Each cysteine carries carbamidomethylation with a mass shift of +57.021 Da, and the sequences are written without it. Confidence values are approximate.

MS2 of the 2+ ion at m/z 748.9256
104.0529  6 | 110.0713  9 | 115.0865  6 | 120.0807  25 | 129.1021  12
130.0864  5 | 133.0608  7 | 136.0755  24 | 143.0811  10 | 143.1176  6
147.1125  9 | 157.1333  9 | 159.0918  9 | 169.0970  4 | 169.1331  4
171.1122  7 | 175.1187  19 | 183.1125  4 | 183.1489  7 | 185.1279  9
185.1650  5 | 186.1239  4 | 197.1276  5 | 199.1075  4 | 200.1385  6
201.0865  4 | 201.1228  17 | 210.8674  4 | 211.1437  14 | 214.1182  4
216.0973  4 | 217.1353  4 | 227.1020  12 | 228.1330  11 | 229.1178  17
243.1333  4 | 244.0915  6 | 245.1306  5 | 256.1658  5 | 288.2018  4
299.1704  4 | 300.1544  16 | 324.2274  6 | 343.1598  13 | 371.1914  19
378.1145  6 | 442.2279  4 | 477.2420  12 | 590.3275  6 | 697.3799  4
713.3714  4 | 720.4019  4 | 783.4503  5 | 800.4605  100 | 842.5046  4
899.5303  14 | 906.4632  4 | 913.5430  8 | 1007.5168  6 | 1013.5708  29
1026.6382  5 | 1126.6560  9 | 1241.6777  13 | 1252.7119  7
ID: AAIDLNVPLITNSR - 99%
Modified residues: none
Calculated monoisotopic mass: 1495.8358 Da
Bond coverage: 9 of 13
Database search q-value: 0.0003
Neutral mass: 1495.837 Da
Labelled peaks:
104.0529  6 unknown | 110.0713  9 unknown | 115.0865  6 a2 | 120.0807  25 unknown | 129.1021  12 unknown
130.0864  5 unknown | 133.0608  7 unknown | 136.0755  24 unknown | 143.0811  10 b2 | 143.1176  6 unknown
147.1125  9 unknown | 157.1333  9 unknown | 159.0918  9 unknown | 169.0970  4 unknown | 169.1331  4 unknown
171.1122  7 unknown | 175.1187  19 y1 | 183.1125  4 unknown | 183.1489  7 unknown | 185.1279  9 unknown
185.1650  5 unknown | 186.1239  4 unknown | 197.1276  5 unknown | 199.1075  4 unknown | 200.1385  6 unknown
201.0865  4 unknown | 201.1228  17 unknown | 210.8674  4 unknown | 211.1437  14 unknown | 214.1182  4 unknown
216.0973  4 unknown | 217.1353  4 unknown | 227.1020  12 unknown | 228.1330  11 unknown | 229.1178  17 unknown
243.1333  4 unknown | 244.0915  6 unknown | 245.1306  5 unknown | 256.1658  5 b3 | 288.2018  4 unknown
299.1704  4 unknown | 300.1544  16 internal AID | 324.2274  6 internal PLI | 343.1598  13 internal DLN | 371.1914  19 b4
378.1145  6 unknown | 442.2279  4 internal DLNV | 477.2420  12 y4 | 590.3275  6 y5 | 697.3799  4 b7
713.3714  4 unknown | 720.4019  4 unknown | 783.4503  5 unknown | 800.4605  100 y7 | 842.5046  4 unknown
899.5303  14 y8 | 906.4632  4 unknown | 913.5430  8 unknown | 1007.5168  6 unknown | 1013.5708  29 y9
1026.6382  5 unknown | 1126.6560  9 y10 | 1241.6777  13 y11 | 1252.7119  7 unknown

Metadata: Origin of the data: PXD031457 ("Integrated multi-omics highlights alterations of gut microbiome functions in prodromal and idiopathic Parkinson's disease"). Recorded for this sample: organism: human gut metagenome; material: feces. Proteins were proteolysed with trypsin. Acquisition was done on Q Exactive HF.